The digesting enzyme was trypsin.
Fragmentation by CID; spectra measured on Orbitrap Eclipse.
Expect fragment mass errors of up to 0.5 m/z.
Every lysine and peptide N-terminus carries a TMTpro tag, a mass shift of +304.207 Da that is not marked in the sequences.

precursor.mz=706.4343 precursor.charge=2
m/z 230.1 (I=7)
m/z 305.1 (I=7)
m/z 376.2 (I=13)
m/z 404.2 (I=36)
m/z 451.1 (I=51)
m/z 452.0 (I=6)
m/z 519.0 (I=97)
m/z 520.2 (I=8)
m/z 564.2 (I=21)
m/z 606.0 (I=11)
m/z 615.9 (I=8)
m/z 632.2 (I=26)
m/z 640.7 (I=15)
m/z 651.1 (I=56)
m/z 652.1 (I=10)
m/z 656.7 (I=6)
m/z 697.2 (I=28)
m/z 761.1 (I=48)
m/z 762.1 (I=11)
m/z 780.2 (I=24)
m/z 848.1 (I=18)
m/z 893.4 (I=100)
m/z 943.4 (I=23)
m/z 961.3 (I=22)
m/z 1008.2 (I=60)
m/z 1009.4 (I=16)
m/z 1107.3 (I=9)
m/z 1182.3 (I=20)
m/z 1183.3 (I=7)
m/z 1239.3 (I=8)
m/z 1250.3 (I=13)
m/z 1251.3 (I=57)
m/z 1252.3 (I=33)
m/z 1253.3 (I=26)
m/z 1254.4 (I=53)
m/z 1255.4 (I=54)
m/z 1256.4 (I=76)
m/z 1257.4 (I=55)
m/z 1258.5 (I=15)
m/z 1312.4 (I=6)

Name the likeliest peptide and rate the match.
VDLESLK, 0.99

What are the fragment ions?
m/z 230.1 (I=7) none
m/z 305.1 (I=7) none
m/z 376.2 (I=13) a1+
m/z 404.2 (I=36) b1+
m/z 451.1 (I=51) y1+
m/z 452.0 (I=6) y1+ isotope
m/z 519.0 (I=97) b2+
m/z 520.2 (I=8) none
m/z 564.2 (I=21) y2+
m/z 606.0 (I=11) none
m/z 615.9 (I=8) none
m/z 632.2 (I=26) b3+
m/z 640.7 (I=15) none
m/z 651.1 (I=56) y3+
m/z 652.1 (I=10) y3+ isotope
m/z 656.7 (I=6) none
m/z 697.2 (I=28) prec-H2O++
m/z 761.1 (I=48) b4+
m/z 762.1 (I=11) b4+ isotope
m/z 780.2 (I=24) y4+
m/z 848.1 (I=18) b5+
m/z 893.4 (I=100) y5+
m/z 943.4 (I=23) b6-H2O+
m/z 961.3 (I=22) b6+
m/z 1008.2 (I=60) y6+
m/z 1009.4 (I=16) y6+ isotope
m/z 1107.3 (I=9) none
m/z 1182.3 (I=20) none
m/z 1183.3 (I=7) none
m/z 1239.3 (I=8) none
m/z 1250.3 (I=13) none
m/z 1251.3 (I=57) none
m/z 1252.3 (I=33) none
m/z 1253.3 (I=26) none
m/z 1254.4 (I=53) none
m/z 1255.4 (I=54) none
m/z 1256.4 (I=76) none
m/z 1257.4 (I=55) none
m/z 1258.5 (I=15) none
m/z 1312.4 (I=6) none

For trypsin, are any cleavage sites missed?
None present.